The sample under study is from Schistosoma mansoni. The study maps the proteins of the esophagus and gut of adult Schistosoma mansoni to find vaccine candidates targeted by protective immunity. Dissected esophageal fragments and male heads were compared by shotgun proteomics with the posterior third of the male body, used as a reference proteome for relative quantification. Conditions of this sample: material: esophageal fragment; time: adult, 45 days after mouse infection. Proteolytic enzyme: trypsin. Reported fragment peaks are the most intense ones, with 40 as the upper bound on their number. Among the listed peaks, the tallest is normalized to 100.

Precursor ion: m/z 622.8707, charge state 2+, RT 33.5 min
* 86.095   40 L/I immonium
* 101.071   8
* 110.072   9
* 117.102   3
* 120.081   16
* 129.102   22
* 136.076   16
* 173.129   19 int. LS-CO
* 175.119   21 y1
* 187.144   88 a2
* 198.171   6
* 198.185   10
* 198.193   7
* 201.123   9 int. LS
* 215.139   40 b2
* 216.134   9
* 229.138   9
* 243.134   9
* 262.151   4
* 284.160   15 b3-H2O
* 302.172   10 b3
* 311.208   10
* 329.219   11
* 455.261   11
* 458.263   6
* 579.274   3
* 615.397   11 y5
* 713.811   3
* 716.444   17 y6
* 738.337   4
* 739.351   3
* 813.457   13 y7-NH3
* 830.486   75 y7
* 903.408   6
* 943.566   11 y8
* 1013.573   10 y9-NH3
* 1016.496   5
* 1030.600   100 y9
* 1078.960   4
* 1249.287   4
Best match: TLSINTNVVKR, 0.99
Modifications: none
Formula: C53H97N17O17
Theoretical neutral mass: 1243.7248 Da
Error: +1.6 ppm
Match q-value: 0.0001
Species: Schistosoma mansoni
Observed mass: 1243.727 Da
Order not fixed by the main ion series: T1-L2, N7-K10